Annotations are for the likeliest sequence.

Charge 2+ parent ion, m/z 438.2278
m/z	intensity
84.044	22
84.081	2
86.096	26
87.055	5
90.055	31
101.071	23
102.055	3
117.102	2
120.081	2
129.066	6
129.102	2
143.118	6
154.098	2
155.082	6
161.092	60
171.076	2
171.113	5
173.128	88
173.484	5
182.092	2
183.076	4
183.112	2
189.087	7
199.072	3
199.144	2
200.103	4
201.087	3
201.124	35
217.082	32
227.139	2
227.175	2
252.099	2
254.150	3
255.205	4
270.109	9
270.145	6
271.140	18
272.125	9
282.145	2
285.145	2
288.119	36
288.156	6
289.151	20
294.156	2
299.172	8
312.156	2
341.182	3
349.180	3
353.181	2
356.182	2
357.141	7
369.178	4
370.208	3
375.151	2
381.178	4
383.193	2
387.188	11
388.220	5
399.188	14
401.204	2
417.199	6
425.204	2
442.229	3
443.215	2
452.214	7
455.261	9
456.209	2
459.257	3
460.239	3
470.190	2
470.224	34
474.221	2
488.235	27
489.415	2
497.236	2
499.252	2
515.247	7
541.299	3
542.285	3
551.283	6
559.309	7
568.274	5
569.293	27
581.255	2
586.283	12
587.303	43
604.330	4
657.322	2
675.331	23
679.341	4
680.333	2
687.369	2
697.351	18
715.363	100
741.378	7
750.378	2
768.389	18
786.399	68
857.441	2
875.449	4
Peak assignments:
immonium E-H2O	84.04
immonium L/I	86.10
y1	90.06
immonium Q	101.07
immonium E	102.06
int. AV-CO	143.12
y2	161.09
int. AV	171.11
a2	173.13
int. EA-H2O	183.08
b2-H2O	183.11
int. SE-CO	189.09
int. SE-H2O	199.07
int. QA	200.10
int. EA	201.09
b2	201.12
int. SE	217.08
int. SEA-H2O	270.11
b3-H2O	270.15
y3-H2O	271.14
y3-NH3	272.13
int. SEA	288.12
b3	288.16
y3	289.15
int. AVQ	299.17
y4-H2O	370.21
int. SEAV	387.19
y4	388.22
b4-H2O	399.19
int. LSEA	401.20
b4	417.20
y5-NH3	442.23
y5	459.26
a5	460.24
b5-H2O	470.22
b5	488.24
a6	559.31
b6-H2O	569.29
b6	587.30
y7-H2O	657.32
y7	675.33
a7	687.37
b7-H2O	697.35
b7	715.36
b8-H2O	768.39
b8	786.40
p	875.45
Interpretation: SLSEAVQAA
Probability: 99%
Not ruled out: none close
Modifications: none
Theoretical neutral mass: 874.4396 Da
Error: +1.6 ppm
Share of listed intensity explained: 84%
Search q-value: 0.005
Protein's organism: Homo sapiens
Observed mass: 874.441 Da
Order not fixed by the main ion series: S1-L2

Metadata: The analysed material came from Homo sapiens. Sample details: run type: fraction series; strain: SK-N-MC expressing HLA-A*02:01; material: cells; health: Ewing sarcoma; treatment: untreated; extract: HLA class I peptides (bb7.2 immunoprecipitation); fraction: 2. The peptides were not produced by a protease digestion step. Acquired on Orbitrap Fusion.